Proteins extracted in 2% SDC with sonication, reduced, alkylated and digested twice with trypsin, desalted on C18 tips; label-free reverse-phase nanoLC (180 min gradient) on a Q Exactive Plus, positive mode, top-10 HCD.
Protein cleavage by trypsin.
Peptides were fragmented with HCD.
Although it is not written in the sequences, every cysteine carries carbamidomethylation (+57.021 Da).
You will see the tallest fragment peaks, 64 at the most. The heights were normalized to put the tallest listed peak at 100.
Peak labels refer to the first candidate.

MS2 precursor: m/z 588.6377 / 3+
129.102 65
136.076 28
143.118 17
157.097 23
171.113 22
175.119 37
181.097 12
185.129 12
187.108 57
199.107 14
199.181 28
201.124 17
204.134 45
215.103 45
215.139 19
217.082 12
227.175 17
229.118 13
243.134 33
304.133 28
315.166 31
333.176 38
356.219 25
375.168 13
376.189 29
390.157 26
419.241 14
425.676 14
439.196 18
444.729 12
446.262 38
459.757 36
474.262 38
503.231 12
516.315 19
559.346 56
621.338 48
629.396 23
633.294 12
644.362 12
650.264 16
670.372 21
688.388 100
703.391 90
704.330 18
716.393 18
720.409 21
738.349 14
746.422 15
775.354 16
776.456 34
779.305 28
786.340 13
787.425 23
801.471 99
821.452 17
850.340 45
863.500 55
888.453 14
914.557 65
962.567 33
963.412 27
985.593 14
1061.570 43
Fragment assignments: 688.388 (y6), 801.471 (y7), 129.102 (a2), 914.557 (y8), 187.108 (y2-17), 559.346 (y5), 204.134 (y2), 850.340 (b8), 446.262 (y4), 333.176 (y3), 243.134 (internal LE), 315.166 (y3-18), 199.181 (internal LL-28), 779.305 (b7), 304.133 (b3), 356.219 (internal LLE), 157.097 (b2), 670.372 (y6-18), 215.139 (internal LE-28), 227.175 (internal LL), 650.264 (b6), 985.593 (y9), 375.168 (b4), 786.340 (b8-64), 503.231 (b5), 185.129 (internal AL)
Rank 1: GVM(ox)AQM(ox)EALLELLEGK
P(correct): 99%
Could also be: none in contention
Molecular formula: C75H130N18O26S2
Calculated mass: 1762.8845 Da
Mass error: +3.8 ppm
Explained intensity: 50%
Backbone bonds with an ion: 13 of 15
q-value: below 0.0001
Measured neutral mass: 1762.891 Da
Order taken from the database: G1-V2, G15-K16